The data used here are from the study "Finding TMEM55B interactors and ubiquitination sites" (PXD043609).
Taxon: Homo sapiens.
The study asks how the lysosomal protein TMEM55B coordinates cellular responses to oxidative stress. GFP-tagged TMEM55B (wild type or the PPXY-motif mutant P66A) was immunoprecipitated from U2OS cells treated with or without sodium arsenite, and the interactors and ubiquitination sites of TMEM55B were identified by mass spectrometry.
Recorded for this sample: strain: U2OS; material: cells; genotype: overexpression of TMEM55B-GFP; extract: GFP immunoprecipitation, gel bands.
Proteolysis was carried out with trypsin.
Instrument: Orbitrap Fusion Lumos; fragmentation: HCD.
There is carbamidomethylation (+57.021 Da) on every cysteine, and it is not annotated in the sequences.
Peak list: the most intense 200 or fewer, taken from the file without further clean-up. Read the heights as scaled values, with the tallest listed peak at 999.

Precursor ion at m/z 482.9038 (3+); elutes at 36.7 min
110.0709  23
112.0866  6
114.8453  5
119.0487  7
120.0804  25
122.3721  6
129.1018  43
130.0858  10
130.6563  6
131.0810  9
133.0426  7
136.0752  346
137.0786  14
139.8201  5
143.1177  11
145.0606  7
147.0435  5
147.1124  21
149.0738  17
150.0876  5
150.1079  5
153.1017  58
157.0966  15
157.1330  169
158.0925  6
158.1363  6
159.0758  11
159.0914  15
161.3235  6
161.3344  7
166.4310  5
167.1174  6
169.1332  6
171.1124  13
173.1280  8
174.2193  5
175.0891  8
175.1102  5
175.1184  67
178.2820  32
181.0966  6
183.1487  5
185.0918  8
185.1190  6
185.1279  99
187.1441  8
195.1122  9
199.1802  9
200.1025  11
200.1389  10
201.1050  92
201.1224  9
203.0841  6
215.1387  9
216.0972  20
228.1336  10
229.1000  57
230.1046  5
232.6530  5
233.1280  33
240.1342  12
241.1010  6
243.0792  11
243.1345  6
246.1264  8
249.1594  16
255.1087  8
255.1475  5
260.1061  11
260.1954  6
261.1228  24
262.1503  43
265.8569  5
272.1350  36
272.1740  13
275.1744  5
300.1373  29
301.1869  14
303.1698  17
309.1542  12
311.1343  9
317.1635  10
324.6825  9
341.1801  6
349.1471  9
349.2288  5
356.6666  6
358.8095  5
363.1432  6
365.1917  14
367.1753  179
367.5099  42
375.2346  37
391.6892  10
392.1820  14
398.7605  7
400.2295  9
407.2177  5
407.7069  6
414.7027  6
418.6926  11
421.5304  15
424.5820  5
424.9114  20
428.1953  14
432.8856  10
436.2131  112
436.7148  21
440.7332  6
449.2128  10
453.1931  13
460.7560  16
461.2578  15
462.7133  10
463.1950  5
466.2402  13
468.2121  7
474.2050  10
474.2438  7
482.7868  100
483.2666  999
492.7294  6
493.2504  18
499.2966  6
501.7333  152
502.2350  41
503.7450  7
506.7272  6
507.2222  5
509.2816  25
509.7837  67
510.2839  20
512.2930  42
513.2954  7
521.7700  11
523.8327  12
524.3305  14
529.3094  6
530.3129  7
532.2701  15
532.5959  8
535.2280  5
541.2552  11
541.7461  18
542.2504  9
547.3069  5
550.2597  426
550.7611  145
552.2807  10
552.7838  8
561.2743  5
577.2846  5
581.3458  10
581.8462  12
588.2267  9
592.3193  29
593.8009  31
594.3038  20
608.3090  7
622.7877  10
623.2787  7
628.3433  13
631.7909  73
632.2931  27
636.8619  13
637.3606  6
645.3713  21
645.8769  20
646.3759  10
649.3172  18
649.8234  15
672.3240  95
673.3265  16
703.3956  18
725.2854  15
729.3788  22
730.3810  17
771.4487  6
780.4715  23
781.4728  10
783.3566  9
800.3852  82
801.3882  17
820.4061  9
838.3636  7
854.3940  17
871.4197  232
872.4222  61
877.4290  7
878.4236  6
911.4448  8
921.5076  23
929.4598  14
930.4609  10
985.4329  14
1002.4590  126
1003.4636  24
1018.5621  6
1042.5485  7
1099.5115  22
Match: ALYPMAQCHLSR
Reliability: 99%
Mass error: -0.8 ppm; Intensity explained: 54%; Bond coverage: 10 of 11; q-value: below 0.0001; Protein match: Rho guanine nucleotide exchange factor 39 (ARHGEF39, Q8N4T4); Organism: Homo sapiens
Peak assignments:
* 110.0709 = immonium H
* 112.0866 = immonium R-17
* 133.0426 = immonium C(cam)
* 136.0752 = immonium Y
* 137.0786 = immonium Y isotope
* 157.1330 = a2
* 158.0925 = y1-17
* 158.1363 = a2 isotope
* 167.1174 = b2-18
* 173.1280 = int LS-28
* 175.0891 = int MA-28
* 175.1184 = y1
* 185.1279 = b2
* 200.1025 = int AQ
* 201.1050 = int PM-28
* 201.1224 = int LS
* 203.0841 = int MA
* 229.1000 = int PM
* 230.1046 = int PM isotope
* 233.1280 = int YP-28
* 261.1228 = int YP
* 262.1503 = y2
* 300.1373 = int PMA
* 367.1753 = y9(3+)
* 367.5099 = y9(3+) isotope
* 375.2346 = y3
* 391.6892 = y6-18(2+)
* 392.1820 = y6-17(2+)
* 421.5304 = y10(3+)
* 428.1953 = int PMAQ
* 436.2131 = y7(2+)
* 436.7148 = y7(2+) isotope
* 492.7294 = y8-18(2+)
* 501.7333 = y8(2+)
* 502.2350 = y8(2+) isotope
* 512.2930 = y4
* 513.2954 = y4 isotope
* 541.2552 = y9-18(2+)
* 541.7461 = y9-17(2+)
* 542.2504 = y9-17(2+) isotope
* 550.2597 = y9(2+)
* 550.7611 = y9(2+) isotope
* 588.2267 = int PMAQC
* 622.7877 = y10-18(2+)
* 623.2787 = y10-17(2+)
* 631.7909 = y10(2+)
* 632.2931 = y10(2+) isotope
* 672.3240 = y5
* 673.3265 = y5 isotope
* 725.2854 = int PMAQCH
* 783.3566 = y6-17
* 800.3852 = y6
* 801.3882 = y6 isotope
* 854.3940 = y7-17
* 871.4197 = y7
* 872.4222 = y7 isotope
* 985.4329 = y8-17
* 1002.4590 = y8
* 1003.4636 = y8 isotope
* 1099.5115 = y9